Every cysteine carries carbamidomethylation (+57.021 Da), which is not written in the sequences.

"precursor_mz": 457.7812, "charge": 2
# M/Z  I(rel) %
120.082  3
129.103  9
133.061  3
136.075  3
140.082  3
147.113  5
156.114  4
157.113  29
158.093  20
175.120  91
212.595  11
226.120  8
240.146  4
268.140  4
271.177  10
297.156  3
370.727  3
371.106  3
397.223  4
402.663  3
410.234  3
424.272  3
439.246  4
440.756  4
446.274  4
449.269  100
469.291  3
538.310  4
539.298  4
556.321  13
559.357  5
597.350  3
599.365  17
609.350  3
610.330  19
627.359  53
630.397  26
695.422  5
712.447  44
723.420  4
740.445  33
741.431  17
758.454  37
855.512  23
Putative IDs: {"RQAISAIR": "confident, 99%"}
Modified residues: none | Elemental formula: C38H71N15O11 | Calculated mass: 913.5457 Da | Explained intensity: 78% | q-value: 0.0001 | Protein match: Large ribosomal subunit protein bL17 (rplQ, Q57CT3)
Annotated peaks:
158.09	y1-NH3
175.12	y1
268.14	b2-NH3
271.18	y2-NH3
370.73	b7++
446.27	y4
449.27	prec-NH3++
469.29	b4
538.31	b5-H2O
539.30	b5-NH3
556.32	b5
559.36	y5
599.37	a6
609.35	b6-H2O
610.33	b6-NH3
627.36	b6
630.40	y6
712.45	a7
723.42	b7-NH3
740.45	b7
741.43	y7-NH3
758.45	y7

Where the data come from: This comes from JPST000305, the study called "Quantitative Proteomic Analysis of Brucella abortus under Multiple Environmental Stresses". The biological material was derived from Brucella abortus. Peptides were generated by digestion with trypsin. Analysis was carried out on Q Exactive.